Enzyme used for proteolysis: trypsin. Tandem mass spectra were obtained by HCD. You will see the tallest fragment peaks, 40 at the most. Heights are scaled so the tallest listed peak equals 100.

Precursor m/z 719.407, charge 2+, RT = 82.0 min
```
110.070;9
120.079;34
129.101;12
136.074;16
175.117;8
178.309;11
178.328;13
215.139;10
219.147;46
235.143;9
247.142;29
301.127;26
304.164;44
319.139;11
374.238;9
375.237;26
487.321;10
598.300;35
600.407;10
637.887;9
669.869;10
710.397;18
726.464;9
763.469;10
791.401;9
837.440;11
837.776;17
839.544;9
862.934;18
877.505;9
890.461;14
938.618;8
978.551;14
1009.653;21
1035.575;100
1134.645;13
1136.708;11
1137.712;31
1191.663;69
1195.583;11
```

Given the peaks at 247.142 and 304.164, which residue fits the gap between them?
Here the gap is 57.022, a match for glycine (G) with its residue mass of 57.021.

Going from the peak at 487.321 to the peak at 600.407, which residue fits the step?
The interval measures 113.086 and matches leucine or isoleucine (L/I), residue mass 113.084.

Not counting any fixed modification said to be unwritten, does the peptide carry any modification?
None.

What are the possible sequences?
1. VFGVGTNYLLNLK (prob. 99%)

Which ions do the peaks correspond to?
1035.58: y(9)
1191.66: y(11)
219.15: a(2)
304.16: b(3)
120.08: imm F
247.14: b(2)
710.40: parent-H2O++
136.07: imm Y
978.55: y(8)
1134.65: y(10)
129.10: y(1)-H2O
763.47: y(6)
669.87: y(12)++
600.41: y(5)
487.32: y(4)
877.51: y(7)
374.24: y(3)

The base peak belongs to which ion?
m/z 1035.575 represents y(9), namely the last 9 residues (GTNYLLNLK), charge 1+.

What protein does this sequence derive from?
NADPH--cytochrome P450 reductase (AAT19DRAFT_13286, A0A2T0AE44, Rhodotorula toruloides), residues 483 to 495; number of other genes with the same peptide: 3.